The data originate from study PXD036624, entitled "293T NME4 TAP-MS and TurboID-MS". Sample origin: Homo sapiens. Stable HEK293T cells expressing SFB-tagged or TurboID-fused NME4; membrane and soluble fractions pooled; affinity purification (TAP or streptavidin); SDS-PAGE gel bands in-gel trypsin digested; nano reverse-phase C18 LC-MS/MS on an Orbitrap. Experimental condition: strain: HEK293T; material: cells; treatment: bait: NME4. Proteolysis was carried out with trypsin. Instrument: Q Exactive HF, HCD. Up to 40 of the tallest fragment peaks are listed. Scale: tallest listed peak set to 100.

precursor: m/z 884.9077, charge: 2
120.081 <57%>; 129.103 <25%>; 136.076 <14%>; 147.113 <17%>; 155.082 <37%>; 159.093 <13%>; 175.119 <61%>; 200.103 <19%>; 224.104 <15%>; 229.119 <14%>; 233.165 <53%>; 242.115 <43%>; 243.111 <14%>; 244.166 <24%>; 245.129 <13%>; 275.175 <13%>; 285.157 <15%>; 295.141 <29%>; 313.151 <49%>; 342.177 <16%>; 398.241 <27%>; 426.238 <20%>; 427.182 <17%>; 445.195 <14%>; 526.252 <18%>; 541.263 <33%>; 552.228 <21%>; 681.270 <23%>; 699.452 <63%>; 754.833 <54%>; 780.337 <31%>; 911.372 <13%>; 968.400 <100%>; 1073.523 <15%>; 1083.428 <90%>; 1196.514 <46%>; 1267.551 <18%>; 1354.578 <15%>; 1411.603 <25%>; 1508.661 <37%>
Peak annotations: {"y1 +R": 175.119, "y4 +MMD": 552.228, "y5 +E": 681.270, "y6 +V": 780.337, "y7 +M": 911.372, "y8 +G": 968.400, "y9 +N[Deamidated]": 1083.428, "y10 +L": 1196.514, "y11 +A": 1267.551, "y12 +S": 1354.578, "y13 +G": 1411.603, "y14 +P": 1508.661, "y14++": 754.833, "a2": 233.165, "int. PG": 155.082, "int. PGS-H2O": 224.104, "int. LN[Deamidated]": 229.119, "int. PGS": 242.115, "int. PGSA": 313.151, "int. PGSAL": 426.238, "int. PGSALN[Deamidated]": 541.263, "immonium F": 120.081}
First choice: FIPGSALN[Deamidated]GMVEMMDR
P(correct): 0.99
Other possibilities: n/a
PTMs: deamidation on N8
Elemental formula: C75H121N19O24S3
Calculated mass: 1767.7994 Da
Precursor error: +0.8 ppm
Taxon: Homo sapiens
Order taken from the database: F1-I2, M13-D15